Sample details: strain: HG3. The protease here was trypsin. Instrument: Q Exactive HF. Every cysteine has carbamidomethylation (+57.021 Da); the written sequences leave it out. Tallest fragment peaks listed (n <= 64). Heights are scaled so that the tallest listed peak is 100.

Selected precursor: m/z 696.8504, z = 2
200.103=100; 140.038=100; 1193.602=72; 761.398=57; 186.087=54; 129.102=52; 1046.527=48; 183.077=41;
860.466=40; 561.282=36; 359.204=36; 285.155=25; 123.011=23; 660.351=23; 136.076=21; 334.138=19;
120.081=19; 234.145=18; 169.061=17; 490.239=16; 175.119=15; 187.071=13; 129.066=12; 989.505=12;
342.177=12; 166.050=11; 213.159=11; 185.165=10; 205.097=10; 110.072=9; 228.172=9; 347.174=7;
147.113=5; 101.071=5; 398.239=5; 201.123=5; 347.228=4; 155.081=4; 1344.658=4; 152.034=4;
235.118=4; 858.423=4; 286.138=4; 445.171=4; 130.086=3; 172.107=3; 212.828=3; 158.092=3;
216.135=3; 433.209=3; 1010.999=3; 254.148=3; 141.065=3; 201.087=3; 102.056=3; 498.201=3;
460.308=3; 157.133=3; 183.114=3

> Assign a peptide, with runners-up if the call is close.
AQFGEVTVAMPSR 0.99

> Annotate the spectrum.
101.07 [imm. Q] | 102.06 [imm. E] | 120.08 [imm. F] | 158.09 [y_1-NH3+] | 169.06 [internal GE-H2O] | 172.11 [a_2+] | 175.12 [y_1+] | 183.08 [b_2-NH3+] | 183.11 [internal VT-H2O] | 187.07 [internal GE] | 200.10 [b_2+] | 201.12 [internal VT] | 205.10 [internal FG] | 286.14 [internal GEV] | 334.14 [internal FGE] | 342.18 [y_3-NH3+] | 347.17 [b_3+] | 359.20 [y_3+] | 433.21 [internal FGEV] | 490.24 [y_4+] | 561.28 [y_5+] | 660.35 [y_6+] | 761.40 [y_7+] | 860.47 [y_8+] | 989.51 [y_9+] | 1046.53 [y_10+] | 1193.60 [y_11+]

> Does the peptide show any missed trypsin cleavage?
The peptide contains none.